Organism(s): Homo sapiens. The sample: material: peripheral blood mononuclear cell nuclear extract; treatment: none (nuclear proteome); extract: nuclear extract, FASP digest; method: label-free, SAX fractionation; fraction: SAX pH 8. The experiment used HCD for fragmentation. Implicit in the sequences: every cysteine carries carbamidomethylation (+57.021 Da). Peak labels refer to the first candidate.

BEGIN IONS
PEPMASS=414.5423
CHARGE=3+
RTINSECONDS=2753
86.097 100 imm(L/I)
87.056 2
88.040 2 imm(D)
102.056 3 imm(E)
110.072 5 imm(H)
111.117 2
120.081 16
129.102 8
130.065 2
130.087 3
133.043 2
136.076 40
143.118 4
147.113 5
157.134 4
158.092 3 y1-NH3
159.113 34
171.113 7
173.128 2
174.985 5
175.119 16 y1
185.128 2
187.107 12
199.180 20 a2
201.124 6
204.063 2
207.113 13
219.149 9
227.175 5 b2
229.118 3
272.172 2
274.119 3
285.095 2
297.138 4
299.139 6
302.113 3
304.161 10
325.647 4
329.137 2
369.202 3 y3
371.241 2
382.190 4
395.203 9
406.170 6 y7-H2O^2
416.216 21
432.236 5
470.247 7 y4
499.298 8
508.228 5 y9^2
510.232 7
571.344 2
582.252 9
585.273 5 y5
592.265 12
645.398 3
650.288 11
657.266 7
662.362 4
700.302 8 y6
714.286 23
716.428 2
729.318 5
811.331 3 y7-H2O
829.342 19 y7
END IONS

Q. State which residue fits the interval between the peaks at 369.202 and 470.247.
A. That is a gap of 101.045, so it matches threonine (T) (residue mass 101.048).

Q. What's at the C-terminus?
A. Arginine, written R.

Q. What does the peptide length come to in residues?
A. Peptide length = 11 residues.

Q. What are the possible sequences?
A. ILSVEDDTGHR 99%